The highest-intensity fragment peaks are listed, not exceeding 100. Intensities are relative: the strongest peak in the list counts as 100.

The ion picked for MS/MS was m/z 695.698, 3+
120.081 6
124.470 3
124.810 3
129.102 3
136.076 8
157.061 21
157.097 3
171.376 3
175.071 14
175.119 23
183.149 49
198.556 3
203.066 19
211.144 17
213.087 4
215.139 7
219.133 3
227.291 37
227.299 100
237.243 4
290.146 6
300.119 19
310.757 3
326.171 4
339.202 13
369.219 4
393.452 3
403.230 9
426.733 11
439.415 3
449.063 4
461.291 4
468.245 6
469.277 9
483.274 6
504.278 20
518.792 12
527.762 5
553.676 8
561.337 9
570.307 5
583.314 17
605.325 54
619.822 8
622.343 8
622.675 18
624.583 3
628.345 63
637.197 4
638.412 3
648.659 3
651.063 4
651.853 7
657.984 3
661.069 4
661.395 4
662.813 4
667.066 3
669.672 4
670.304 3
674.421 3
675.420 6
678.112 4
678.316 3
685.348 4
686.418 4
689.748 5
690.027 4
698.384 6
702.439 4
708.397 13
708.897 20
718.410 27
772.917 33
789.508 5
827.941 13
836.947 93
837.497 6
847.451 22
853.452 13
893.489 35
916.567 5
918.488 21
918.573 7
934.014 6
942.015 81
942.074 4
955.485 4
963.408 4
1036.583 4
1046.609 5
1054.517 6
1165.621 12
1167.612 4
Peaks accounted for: y1 (175.119), y2 (290.146), y3 (403.230), y4 (504.278), y5 (605.325), y6 (718.410), y7 (847.451), y8 (918.488), y11++ (651.853), y12++ (708.397), y13++ (772.917), y14++ (836.947), y15++ (893.489), y16++ (942.015), y16+++ (628.345), b2 (203.066), b3 (300.119), b6 (670.304), b9 (1054.517), b9++ (527.762), b11++ (619.822), y14-H2O++ (827.941), a2 (175.071), precursor-NH3+++ (690.027), int PI-CO (183.149), int PI (211.144), int DP (213.087), int IT (215.139), int DPI (326.171), int PIQ (339.202), int PIQE (468.245), y12++ M+1 (708.897)
Peptide candidates:
1) SDPIQEIRDLAEITTLDR, probability 0.99
Molecular formula: C88H149N25O33; Calculated monoisotopic mass: 2084.0750 Da; Explained intensity: 60%; Cleavages seen: 15 of 17; Protein match: Endoplasmic reticulum resident protein 44 (ERP44, Q9BS26); Observed mass: 2084.072 Da; Residues the ladder does not order: S1-D2, R8-D9

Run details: This sample is of Homo sapiens origin. Digestion of the proteins employed trypsin. Data were collected with HCD fragmentation on Orbitrap Exploris 480.